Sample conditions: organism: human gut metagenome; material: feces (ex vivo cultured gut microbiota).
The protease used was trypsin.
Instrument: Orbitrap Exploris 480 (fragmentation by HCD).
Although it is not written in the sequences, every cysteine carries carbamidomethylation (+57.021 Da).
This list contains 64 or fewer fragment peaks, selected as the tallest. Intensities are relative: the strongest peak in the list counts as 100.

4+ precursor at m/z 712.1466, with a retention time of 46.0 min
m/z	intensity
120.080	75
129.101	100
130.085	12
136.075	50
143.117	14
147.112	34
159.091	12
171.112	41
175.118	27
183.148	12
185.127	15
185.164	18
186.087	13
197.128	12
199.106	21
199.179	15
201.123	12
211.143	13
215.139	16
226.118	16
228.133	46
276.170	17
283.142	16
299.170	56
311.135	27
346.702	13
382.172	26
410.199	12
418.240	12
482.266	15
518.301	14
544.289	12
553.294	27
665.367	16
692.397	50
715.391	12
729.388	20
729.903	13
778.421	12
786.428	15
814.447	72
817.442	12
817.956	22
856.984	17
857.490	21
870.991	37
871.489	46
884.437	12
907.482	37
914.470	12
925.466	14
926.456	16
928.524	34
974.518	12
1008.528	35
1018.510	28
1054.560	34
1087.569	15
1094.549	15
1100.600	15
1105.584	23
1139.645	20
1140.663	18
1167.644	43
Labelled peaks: 147.112 y1 | 692.397 y6 | 346.702 y6++ | 907.482 y9 | 1008.528 y10 | 1105.584 y11 | 553.294 y11++ | 817.956 y16++ | 228.133 b2 | 299.170 b3 | 729.388 b13++ | 814.447 b15++ | 870.991 b16++ | 129.101 y1-H2O | 130.085 y1-NH3 | 1087.569 y11-H2O | 544.289 y11-H2O++ | 143.117 LG-CO internal | 171.112 LG internal | 183.148 LP-CO internal | 186.087 NA internal | 197.128 LT-H2O internal | 199.106 PT internal | 211.143 LP internal | 215.139 LT internal | 276.170 FK internal | 120.080 immonium F | 136.075 immonium Y | 871.489 b16++ iso1
Call: INAFKPTADRPFVLGLPTGGTPLTAYK (strong)
Mods: none; Chemical formula: C133H209N33O36; Error: +1.2 ppm; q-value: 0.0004; Precursor neutral mass: 2844.557 Da; Residues the ladder does not order: I1-N2, F4-P11, F12-V13, L14-G15, G19-T21, P22-Y26